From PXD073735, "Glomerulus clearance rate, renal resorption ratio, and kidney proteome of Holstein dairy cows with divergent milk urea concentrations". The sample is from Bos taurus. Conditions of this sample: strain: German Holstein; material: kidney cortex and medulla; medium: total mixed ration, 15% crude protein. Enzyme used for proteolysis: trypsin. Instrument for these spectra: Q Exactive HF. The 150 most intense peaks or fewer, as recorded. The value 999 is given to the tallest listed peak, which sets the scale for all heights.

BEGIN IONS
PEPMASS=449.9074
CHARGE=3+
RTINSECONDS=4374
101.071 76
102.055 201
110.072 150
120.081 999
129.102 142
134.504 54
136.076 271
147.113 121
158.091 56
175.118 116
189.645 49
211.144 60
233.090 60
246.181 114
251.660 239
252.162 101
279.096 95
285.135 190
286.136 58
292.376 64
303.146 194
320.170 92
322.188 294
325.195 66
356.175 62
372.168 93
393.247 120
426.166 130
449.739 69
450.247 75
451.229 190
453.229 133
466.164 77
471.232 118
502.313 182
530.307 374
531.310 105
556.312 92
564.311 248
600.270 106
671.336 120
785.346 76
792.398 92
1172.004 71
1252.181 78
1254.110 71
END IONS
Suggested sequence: YRPLFDYFVK (confidence 0.99)
Mods: none | Calculated monoisotopic mass: 1346.7023 Da | Bond coverage: 7 of 9 | Protein's organism: Bos taurus | Precursor neutral mass: 1346.700 Da | Residues the ladder does not order: Y1-R2, P3-L4
Fragment matches: 120.081 imm(F), 530.307 b4, 136.076 imm(Y), 303.146 b2-NH3, 502.313 a4, 129.102 y1-H2O, 426.166 internal-FDY, 147.113 y1, 393.247 y3, 671.336 y5, 246.181 y2, 531.310 b4 iso1, 279.096 internal-DY, 792.398 b6, 320.170 b2, 556.312 y4, 211.144 internal-PL
Further peaks fit a co-eluting peptide: HFSVEGQLEFR, charge 3, m/z 450.23; its peaks: 175.118 y1, 285.135 b2, 322.188 y2, 372.168 b3, 451.229 y3, 471.232 b4, 564.311 y4